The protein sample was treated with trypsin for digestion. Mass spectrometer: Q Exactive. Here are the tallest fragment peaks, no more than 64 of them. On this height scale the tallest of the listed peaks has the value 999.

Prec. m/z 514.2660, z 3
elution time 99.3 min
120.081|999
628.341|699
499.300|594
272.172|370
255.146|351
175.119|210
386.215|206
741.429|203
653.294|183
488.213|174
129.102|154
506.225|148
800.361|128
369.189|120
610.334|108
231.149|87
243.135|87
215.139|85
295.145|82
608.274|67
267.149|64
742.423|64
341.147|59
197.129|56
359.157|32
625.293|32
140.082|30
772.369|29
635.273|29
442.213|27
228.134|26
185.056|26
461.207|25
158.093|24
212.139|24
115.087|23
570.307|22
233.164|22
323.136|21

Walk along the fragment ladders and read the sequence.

Precursor (3+) at m/z 514.2660: neutral mass 1539.776 Da.

We read the y series from the C-terminus, starting from water plus a proton (19.018):
y1 175.119: +156.101 = R
y2 272.172: +97.053 = P
y3 386.215: +114.043 = N
y4 499.300: +113.085 = L/I
y5 628.341: +129.041 = E
y6 741.429: +113.088 = L/I
From the end of the y ladder to the whole peptide (MH+): 799.35 = a gap, left open

b ions read from the N-terminal end; the starting point is a proton (1.007):
b(n) 359.157: +358.150 = a gap, left open
b(n) 506.225: +147.068 = F
b(n) 653.294: +147.069 = F
b(n) 800.361: +147.067 = F

Result: <358.150>FFFLELNPR, incomplete where a mass is shown. L = Leu or Ile.

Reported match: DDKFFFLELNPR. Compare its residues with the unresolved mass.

The gap of 358.150 is DDK, calculated 358.149.
The whole peptide comes to 1539.772 Da, against 1539.776 measured.

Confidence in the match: 99%
Ions assigned: {"immonium F": 120.081, "y1-NH3": 158.093, "y1": 175.119, "int. LE-CO": 215.139, "int. LN": 228.134, "int. LE": 243.135, "y2-NH3": 255.146, "int. FF-CO": 267.149, "y2": 272.172, "int. FF": 295.145, "b3-H2O": 341.147, "b3": 359.157, "y3-NH3": 369.189, "y3": 386.215, "int. FFF": 442.213, "b4-H2O": 488.213, "y4": 499.300, "b4": 506.225, "int. KFFF": 570.307, "y5-H2O": 610.334, "y5": 628.341, "b5": 653.294, "y6": 741.429, "a6": 772.369, "b6": 800.361}